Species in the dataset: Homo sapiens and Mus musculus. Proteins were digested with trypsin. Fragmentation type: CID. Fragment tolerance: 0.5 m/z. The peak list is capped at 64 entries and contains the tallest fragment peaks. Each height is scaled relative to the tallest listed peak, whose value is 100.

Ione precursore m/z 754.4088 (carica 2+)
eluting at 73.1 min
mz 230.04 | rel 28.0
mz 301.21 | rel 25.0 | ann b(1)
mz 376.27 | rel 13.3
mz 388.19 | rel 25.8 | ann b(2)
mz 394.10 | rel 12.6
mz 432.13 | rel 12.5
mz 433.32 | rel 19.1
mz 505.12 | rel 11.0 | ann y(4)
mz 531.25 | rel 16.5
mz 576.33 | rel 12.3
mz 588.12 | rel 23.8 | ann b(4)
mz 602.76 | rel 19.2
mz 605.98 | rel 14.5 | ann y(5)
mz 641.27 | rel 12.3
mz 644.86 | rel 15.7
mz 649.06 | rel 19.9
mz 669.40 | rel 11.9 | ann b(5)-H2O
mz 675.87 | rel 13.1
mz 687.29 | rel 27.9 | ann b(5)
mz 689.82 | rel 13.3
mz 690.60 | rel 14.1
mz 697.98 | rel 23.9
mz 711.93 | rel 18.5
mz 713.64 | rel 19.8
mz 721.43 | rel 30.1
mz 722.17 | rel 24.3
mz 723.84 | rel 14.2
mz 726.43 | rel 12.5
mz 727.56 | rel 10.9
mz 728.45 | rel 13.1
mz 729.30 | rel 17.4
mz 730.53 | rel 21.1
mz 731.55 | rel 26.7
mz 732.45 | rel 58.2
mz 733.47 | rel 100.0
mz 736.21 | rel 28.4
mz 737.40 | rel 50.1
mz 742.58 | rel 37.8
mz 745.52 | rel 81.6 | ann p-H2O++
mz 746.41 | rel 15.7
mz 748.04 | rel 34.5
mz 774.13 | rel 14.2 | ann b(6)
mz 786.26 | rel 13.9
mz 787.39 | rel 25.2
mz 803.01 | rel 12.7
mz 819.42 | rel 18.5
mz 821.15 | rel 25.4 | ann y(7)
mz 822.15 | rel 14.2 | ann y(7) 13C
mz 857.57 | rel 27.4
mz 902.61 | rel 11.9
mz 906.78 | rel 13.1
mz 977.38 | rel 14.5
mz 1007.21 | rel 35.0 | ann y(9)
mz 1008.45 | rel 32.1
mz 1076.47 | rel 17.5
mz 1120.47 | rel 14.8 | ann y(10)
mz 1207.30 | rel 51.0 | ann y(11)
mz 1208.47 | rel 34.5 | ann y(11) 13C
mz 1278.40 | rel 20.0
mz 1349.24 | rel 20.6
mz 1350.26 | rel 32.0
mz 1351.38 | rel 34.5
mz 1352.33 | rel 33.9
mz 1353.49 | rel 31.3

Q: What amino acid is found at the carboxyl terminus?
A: R, that is, arginine.

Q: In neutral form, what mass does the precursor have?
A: The m/z less the proton mass (1.00728), all multiplied by 2, is 1506.803 Da.

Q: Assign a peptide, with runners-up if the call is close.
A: [TMT6plex]-ASLSVSQTGSWR [99%]

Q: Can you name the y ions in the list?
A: y4, y5, y7, y9, y10 and y11.